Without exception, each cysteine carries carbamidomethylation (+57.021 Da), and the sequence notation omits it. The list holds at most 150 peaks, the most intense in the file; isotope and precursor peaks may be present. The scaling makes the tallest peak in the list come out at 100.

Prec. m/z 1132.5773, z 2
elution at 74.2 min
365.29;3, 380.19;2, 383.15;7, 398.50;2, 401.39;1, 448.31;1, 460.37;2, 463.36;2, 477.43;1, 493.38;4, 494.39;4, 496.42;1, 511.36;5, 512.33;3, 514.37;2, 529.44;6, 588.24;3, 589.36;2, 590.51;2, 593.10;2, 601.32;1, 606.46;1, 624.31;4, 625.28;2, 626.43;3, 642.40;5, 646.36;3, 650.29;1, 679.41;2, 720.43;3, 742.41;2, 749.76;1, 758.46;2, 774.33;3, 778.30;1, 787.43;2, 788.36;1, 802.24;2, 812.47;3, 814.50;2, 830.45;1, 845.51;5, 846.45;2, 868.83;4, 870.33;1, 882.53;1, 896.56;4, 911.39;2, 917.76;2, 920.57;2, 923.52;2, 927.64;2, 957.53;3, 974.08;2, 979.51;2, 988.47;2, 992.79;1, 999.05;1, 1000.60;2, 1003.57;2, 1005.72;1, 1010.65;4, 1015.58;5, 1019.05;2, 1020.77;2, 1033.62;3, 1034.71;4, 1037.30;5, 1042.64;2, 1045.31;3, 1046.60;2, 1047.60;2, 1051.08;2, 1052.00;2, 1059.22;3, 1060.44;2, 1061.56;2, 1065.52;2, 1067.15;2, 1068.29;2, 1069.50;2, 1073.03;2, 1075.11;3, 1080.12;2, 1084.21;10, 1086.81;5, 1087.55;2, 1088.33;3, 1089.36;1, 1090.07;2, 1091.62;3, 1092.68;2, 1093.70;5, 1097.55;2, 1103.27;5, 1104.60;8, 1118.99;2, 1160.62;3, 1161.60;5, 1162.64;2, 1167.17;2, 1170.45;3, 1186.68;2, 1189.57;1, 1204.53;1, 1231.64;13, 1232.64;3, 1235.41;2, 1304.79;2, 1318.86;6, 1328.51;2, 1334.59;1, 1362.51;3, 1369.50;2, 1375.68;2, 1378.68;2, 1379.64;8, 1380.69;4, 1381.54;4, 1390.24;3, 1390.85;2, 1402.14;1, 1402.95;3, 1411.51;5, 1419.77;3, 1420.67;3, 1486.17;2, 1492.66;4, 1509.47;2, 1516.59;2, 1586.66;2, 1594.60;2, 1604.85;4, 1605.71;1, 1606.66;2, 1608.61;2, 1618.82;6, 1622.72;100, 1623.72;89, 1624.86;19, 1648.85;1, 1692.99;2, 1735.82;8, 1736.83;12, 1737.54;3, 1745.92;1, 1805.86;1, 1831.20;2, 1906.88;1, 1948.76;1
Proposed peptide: SIQSLIPFFADTVAQGETDPK
Estimated confidence: 99%
Competing matches: none close
Mods: none
Chemical formula: C102H158N24O34
Calculated mass: 2263.1372 Da
Intensity explained: 46%
Stretches of unproven order: S1-L5, P7-F8, D11-V13, G16-K21
Fragment assignments: 511.36 -> b5-H2O | 529.44 -> b5 | 624.31 -> b6-H2O | 642.40 -> b6 | 646.36 -> y6 | 774.33 -> y7 | 845.51 -> y8 | 846.45 -> y8+i | 1015.58 -> b9-H2O | 1033.62 -> b9 | 1087.55 -> b10-NH3 | 1104.60 -> b10 | 1160.62 -> y11 | 1231.64 -> y12 | 1232.64 -> y12+i | 1378.68 -> y13 | 1419.77 -> b13 | 1420.67 -> b13+i | 1604.85 -> y15-H2O | 1618.82 -> b15 | 1622.72 -> y15 | 1623.72 -> y15+i | 1735.82 -> y16

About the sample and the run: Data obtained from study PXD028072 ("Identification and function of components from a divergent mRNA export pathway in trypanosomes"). The material is from Trypanosoma cruzi Dm28c. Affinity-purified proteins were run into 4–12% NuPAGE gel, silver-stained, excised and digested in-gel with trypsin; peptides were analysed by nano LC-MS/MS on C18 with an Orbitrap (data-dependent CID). Sample conditions: strain: Dm28c; treatment: pull-down bait TcSub2. Digestion protease: trypsin. Spectra from LTQ Orbitrap XL ETD. Fragment m/z values are accurate only to about 0.5.